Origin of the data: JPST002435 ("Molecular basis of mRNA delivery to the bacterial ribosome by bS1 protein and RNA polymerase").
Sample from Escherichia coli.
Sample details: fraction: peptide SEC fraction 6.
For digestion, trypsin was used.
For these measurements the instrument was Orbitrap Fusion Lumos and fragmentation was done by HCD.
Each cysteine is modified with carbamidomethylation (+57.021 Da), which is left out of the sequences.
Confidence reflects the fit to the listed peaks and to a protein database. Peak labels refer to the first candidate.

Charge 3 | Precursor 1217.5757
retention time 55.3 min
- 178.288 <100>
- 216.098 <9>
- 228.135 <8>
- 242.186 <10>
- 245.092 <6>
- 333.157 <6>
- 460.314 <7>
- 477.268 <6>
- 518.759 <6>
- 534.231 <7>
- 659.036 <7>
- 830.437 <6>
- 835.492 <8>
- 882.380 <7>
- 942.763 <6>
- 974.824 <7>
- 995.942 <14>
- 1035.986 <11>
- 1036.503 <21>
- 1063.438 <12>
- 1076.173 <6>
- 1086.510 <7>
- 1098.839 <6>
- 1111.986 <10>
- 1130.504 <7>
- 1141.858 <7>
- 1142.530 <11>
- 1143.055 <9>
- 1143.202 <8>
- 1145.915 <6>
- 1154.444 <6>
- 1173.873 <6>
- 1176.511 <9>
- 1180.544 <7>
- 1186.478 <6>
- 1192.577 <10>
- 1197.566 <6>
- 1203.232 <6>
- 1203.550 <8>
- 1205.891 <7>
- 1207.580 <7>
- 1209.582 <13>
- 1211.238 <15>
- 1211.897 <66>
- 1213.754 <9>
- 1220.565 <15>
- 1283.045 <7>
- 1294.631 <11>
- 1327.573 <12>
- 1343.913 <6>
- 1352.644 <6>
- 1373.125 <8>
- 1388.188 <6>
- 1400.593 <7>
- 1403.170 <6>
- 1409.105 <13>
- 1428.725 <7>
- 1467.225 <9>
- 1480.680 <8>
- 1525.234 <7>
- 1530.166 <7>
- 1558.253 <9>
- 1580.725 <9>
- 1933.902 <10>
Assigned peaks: {"228.135": "b2", "460.314": "y4", "835.492": "y7", "995.942": "b18^2", "1035.986": "y18^2", "1063.438": "b9", "1086.510": "y19^2", "1111.986": "b20^2", "1141.858": "y30^3", "1143.055": "y20^2", "1176.511": "b21^2", "1192.577": "y21^2", "1211.897": "precursor-NH3^3", "1283.045": "b23-NH3^2", "1294.631": "y23^2", "1428.725": "y12", "1530.166": "b27-NH3^2", "1580.725": "b14", "1933.902": "y17"}
Proposed peptides:
* INTDCDKTDGFVITHGTDTMEETAYFLDLTVK (90%)
Precursor mass error: +6.8 ppm
Bond coverage: 12 of 31
Taxon: Escherichia coli
Order taken from the database: I1-N2, T3-D9, G10-F11, G16-D18, T19-M20, E22-Y25, F26-D28, L29-K32